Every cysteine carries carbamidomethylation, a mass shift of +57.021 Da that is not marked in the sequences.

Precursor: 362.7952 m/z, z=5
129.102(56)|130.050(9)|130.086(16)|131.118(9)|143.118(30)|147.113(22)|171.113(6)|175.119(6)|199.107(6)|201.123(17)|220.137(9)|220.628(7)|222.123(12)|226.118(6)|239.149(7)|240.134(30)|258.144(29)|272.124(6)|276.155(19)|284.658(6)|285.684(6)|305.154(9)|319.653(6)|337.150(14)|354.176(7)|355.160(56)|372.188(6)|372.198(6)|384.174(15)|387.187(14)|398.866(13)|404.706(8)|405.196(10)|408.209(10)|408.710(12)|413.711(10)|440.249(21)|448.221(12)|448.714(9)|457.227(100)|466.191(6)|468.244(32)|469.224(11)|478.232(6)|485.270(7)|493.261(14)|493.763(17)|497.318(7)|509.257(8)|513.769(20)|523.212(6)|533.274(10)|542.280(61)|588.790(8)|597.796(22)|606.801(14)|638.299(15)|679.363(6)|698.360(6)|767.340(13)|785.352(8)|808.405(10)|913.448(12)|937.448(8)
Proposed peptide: LQKDLEGLSQRHEEK
Confidence: firm, 99%
Modifications: none | Elemental formula: C76H128N24O27 | Theoretical neutral mass: 1808.9381 Da | Mass error: +0.9 ppm | Bonds covered: 10 of 14 | Precursor neutral mass: 1808.940 Da | Order taken from the database: L1-D4, R11-H12
Identified fragments:
ion	m/z
y1	147.113
y2	276.155
y3	405.196
y5	698.360
y6(2+)	413.711
y7	913.448
y7(2+)	457.227
y7(3+)	305.154
y8(2+)	513.769
y9(2+)	542.280
y10(2+)	606.801
b4	485.270
y1-H2O	129.102
y1-NH3	130.086
y2-H2O	258.144
y3-H2O	387.187
y6-H2O	808.405
y6-H2O(2+)	404.706
y7-H2O(2+)	448.221
y7-NH3(2+)	448.714
y9-H2O(2+)	533.274
y10-H2O(2+)	597.796
b4-NH3	468.244
b8-H2O(2+)	440.249
int. GL-CO	143.118
int. GL	171.113
int. LS	201.123
int. QKD	372.188
int. SQR	372.198
int. SQRH	509.257

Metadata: The analysed material came from Homo sapiens. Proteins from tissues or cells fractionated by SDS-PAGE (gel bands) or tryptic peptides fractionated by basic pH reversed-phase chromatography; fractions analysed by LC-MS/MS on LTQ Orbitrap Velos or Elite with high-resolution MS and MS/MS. Sample details: clinical group: histologically normal; time: fetal; material: testis; extract: basic reversed-phase peptide fractionation; method: basic reversed-phase fractionation, LTQ Orbitrap Elite; fraction: 25. Proteins were subjected to digestion with trypsin. These are HCD spectra.